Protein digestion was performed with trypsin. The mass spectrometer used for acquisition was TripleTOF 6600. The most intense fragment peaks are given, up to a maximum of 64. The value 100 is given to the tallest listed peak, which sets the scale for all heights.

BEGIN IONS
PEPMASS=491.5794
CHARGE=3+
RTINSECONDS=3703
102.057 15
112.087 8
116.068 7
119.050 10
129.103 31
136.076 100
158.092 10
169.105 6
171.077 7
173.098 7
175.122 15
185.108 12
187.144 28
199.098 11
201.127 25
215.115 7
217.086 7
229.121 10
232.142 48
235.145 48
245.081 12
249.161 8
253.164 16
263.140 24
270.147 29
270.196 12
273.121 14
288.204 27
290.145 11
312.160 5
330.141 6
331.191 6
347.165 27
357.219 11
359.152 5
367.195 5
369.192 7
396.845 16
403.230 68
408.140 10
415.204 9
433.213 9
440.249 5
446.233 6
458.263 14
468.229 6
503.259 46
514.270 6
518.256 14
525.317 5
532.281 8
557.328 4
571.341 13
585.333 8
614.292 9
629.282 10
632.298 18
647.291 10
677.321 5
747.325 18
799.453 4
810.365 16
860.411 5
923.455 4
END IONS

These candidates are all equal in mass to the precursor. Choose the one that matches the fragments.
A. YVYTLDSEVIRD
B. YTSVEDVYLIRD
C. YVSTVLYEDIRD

Option C. For the b and y ions, the match counts are 3 for A, 2 for B and 7 for C.

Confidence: 99%
Matched peaks: 136.076 immonium Y, 403.230 y3, 235.145 a2, 263.140 b2, 810.365 y6, 518.256 y4, 273.121 y2-NH3, 290.145 y2, 647.291 y5, 629.282 y5-H2O, 408.140 int YED, 433.213 b4-H2O, 532.281 b5-H2O, 112.087 immonium R-NH3, 923.455 y7